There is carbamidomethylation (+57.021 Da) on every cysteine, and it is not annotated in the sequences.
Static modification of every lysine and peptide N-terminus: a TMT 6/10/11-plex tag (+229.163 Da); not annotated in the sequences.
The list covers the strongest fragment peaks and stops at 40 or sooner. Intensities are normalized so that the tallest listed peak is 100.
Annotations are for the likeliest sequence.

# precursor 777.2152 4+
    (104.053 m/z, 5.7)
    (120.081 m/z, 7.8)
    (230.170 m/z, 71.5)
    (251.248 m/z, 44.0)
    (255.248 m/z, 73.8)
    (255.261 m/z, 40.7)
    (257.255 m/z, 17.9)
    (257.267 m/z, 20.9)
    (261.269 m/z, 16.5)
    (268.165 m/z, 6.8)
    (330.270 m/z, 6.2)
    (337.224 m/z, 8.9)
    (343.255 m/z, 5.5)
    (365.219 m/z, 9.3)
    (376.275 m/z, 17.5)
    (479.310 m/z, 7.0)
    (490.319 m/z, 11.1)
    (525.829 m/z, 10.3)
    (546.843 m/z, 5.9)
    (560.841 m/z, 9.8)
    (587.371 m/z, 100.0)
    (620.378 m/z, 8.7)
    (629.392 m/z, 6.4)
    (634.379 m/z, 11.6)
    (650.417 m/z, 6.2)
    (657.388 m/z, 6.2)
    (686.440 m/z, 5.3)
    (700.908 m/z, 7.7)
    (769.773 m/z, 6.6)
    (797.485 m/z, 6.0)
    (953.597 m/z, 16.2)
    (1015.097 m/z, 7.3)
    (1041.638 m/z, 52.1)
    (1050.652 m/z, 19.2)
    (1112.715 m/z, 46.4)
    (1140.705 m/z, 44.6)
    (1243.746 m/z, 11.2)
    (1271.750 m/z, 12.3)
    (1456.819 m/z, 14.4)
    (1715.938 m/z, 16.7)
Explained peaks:
y1	376.275
y2	490.319
y3	587.371
y4	686.440
y7	953.597
y8	1050.652
y8++	525.829
b1	343.255
b8	1041.638
b9	1140.705
b10	1271.750
b12	1456.819
b19+++	769.773
b4-NH3	650.417
b5-NH3	797.485
a9	1112.715
a10	1243.746
internal PGL	268.165
internal PPGL	365.219
imm. M	104.053
imm. F	120.081
cleaved tag	230.170
Peptide: LRPAFLGGVMQGAGNKPPGLVPNK (99%)
Modified residues: only the fixed ones
Monoisotopic mass: 3104.8254 Da
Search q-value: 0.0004

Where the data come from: Source organism: Cyprinodon variegatus. Cleaved with trypsin. Note that the instrument was LTQ Orbitrap Elite.